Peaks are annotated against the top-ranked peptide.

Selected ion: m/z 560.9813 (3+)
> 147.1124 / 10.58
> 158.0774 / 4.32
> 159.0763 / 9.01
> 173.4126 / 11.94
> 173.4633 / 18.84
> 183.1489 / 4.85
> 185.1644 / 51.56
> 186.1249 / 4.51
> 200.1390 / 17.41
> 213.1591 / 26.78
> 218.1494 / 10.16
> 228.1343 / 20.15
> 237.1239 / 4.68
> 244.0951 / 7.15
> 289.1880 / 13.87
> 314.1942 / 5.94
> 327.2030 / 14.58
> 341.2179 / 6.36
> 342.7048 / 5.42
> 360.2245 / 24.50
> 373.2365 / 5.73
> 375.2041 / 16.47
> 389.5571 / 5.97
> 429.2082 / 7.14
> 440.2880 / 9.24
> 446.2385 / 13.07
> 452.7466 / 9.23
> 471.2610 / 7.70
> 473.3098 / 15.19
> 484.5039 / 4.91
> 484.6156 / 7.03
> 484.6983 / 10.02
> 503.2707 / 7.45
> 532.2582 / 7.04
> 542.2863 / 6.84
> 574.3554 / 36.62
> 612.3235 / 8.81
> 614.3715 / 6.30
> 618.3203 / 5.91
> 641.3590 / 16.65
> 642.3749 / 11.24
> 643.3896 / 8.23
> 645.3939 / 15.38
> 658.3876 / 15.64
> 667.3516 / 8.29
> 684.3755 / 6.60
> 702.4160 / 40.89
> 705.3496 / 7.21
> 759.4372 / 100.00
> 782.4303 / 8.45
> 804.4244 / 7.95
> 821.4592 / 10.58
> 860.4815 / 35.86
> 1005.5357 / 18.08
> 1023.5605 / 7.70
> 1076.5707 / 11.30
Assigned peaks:
147.11  y1
159.08  internal-TG
185.16  a2
200.14  y2-H2O
213.16  b2
218.15  y2
228.13  internal-LN
289.19  y3
314.19  y7-H2O++
327.20  b3
341.22  internal-LNL
342.70  y8-H2O++
360.22  y4
375.20  internal-NLF
440.29  b4
446.24  internal-NLFA
473.31  y5
503.27  y11-H2O++
574.36  y6
612.32  y13-H2O++
641.36  b6-NH3
645.39  y7
658.39  b6
702.42  y8
759.44  y9
782.43  y16-H2O++
804.42  b7-NH3
821.46  b7
860.48  y10
1005.54  y11-H2O
1023.56  y11
1076.57  y12-H2O
First choice: VLNLFAYTGGATLAAAK
Assignment confidence: 99%
Modified residues: none
Formula: C78H125N19O22
Monoisotopic mass: 1679.9247 Da
Intensity explained: 77%
Backbone bonds with an ion: 14 of 16
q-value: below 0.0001
Neutral mass: 1679.922 Da
Residues the ladder does not order: V1-L2, F5-A6

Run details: Recorded for this sample: material: cell lysate; treatment: vehicle (DMSO); time: 4 h. Cleavage enzyme: trypsin. Recorded on Orbitrap Fusion.